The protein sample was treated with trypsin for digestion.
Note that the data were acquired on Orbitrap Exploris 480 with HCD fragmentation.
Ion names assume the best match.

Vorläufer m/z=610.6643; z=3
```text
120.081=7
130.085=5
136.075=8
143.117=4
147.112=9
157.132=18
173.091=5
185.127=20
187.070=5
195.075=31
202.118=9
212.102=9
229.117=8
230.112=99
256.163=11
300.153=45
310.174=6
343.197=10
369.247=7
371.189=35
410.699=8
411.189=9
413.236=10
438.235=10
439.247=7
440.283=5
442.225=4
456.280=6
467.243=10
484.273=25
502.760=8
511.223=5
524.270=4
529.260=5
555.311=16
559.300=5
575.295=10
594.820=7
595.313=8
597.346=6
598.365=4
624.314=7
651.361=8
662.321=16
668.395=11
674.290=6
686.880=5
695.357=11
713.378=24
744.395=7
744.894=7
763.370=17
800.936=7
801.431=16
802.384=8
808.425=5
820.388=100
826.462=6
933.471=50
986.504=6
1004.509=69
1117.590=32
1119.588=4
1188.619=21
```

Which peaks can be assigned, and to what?
147.112 y1; 310.174 y2; 438.235 y4; 575.295 y5; 662.321 y6; 763.370 y7; 820.388 y8; 410.699 y8 2+; 933.471 y9; 467.243 y9 2+; 1004.509 y10; 502.760 y10 2+; 1117.590 y11; 559.300 y11 2+; 1188.619 y12; 594.820 y12 2+; 651.361 y13 2+; 686.880 y14 2+; 744.395 y15 2+; 800.936 y16 2+; 230.112 b2; 343.197 b3; 529.260 b5; 713.378 b7; 826.462 b8; 130.085 y1-NH3; 802.384 y8-H2O; 986.504 y10-H2O; 212.102 b2-H2O; 202.118 a2; 157.132 int(AL-CO); 185.127 int(AL); 187.070 int(DA); 229.117 int(LD); 256.163 int(ALA); 300.153 int(LDA); 369.247 int(ALAI); 371.189 int(DALA); 413.236 int(LDAL); 136.075 imm. Y; 744.894 y15 2+ 13C

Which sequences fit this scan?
{"TQLDALAIAIGTSHGAYK": "very strong"}

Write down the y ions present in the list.
y1, y2, y4, y5, y6, y7, y8, y9, y10, y11, y12, y13, y14, y15 and y16.